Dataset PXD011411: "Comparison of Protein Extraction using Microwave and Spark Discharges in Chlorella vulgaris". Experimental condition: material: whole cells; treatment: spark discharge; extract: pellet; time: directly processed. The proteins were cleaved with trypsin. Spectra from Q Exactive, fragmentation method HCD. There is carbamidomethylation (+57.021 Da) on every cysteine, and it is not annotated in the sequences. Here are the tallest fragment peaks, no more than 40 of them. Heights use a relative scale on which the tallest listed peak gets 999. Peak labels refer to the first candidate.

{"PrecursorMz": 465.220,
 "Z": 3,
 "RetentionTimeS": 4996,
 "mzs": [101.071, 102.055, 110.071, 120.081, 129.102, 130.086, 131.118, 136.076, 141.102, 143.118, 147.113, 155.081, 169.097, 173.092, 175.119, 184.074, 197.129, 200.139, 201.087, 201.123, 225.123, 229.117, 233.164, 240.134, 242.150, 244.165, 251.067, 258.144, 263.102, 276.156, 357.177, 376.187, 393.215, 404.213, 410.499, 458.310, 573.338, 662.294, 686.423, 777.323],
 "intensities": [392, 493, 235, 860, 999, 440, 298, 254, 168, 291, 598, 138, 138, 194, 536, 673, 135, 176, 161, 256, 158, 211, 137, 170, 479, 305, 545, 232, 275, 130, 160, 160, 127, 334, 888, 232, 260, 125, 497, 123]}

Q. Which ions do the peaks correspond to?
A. 147.113 -> y1+; 276.156 -> y2+; 404.213 -> y4+; 662.294 -> y6+; 777.323 -> y7+; 263.102 -> b2+; 376.187 -> b3+; 129.102 -> y1-H2O+; 130.086 -> y1-NH3+; 258.144 -> y2-H2O+; 357.177 -> internal DIQ; 101.071 -> immonium Q; 102.055 -> immonium E; 120.081 -> immonium F

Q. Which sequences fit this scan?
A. {"FDIQLDEEGAEK": "99%"}

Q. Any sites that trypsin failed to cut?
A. There are none.

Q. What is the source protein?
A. Acyl carrier protein (D9Q98_006087, A0A9D4TX75), residues 87 to 98.

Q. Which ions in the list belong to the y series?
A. y1, y2, y4, y6 and y7.